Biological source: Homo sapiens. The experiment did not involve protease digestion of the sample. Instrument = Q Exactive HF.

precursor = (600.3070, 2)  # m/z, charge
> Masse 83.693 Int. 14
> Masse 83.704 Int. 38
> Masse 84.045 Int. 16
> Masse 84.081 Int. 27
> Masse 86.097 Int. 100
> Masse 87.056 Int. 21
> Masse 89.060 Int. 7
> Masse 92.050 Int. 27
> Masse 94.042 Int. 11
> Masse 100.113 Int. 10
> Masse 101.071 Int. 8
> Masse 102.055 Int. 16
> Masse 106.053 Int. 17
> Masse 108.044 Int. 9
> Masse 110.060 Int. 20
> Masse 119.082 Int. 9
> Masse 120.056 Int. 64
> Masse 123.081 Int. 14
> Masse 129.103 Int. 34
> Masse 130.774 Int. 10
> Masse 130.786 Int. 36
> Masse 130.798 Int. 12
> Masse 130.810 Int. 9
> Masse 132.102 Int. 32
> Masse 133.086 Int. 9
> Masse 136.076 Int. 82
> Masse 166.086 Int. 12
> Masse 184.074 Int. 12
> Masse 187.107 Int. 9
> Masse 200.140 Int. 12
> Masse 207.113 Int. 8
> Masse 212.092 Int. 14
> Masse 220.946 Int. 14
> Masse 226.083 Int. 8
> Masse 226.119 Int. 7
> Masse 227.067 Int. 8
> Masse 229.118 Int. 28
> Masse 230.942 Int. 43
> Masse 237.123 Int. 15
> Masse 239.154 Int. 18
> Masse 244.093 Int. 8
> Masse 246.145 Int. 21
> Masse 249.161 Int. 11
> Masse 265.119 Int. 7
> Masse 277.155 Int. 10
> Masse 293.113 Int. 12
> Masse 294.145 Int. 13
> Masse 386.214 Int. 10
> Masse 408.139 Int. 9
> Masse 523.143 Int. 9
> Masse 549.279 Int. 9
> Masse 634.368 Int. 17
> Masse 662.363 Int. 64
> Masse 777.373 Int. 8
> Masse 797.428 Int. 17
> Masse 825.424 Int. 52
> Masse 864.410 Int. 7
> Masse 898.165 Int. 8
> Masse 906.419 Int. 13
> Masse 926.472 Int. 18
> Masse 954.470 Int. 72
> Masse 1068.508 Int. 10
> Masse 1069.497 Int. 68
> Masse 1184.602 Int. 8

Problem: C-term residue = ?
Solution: Leucine or isoleucine [L/I].

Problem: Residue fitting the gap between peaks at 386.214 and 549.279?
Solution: Between the peaks lies a gap of 163.065, matching tyrosine (Y), for which the residue mass is 163.063.

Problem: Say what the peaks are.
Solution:
mz,ion
132.102,y_1
246.145,y_2
386.214,b_3
549.279,b_4
662.363,b_5
825.424,b_6
954.470,b_7
1068.508,b_8
229.118,y_2-NH3
634.368,a_5
797.428,a_6
926.472,a_7
84.045,immonium E-H2O
86.097,immonium L/I
87.056,immonium N
101.071,immonium Q
102.055,immonium E
136.076,immonium Y

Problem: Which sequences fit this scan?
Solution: TQRYLYENL (confidence 0.99)

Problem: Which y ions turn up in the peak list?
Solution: y1 and y2.

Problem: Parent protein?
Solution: Saccharopine dehydrogenase-like oxidoreductase (SCCPDH, Q8NBX0), residues 259 to 267.

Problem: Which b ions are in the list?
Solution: b3, b4, b5, b6, b7 and b8.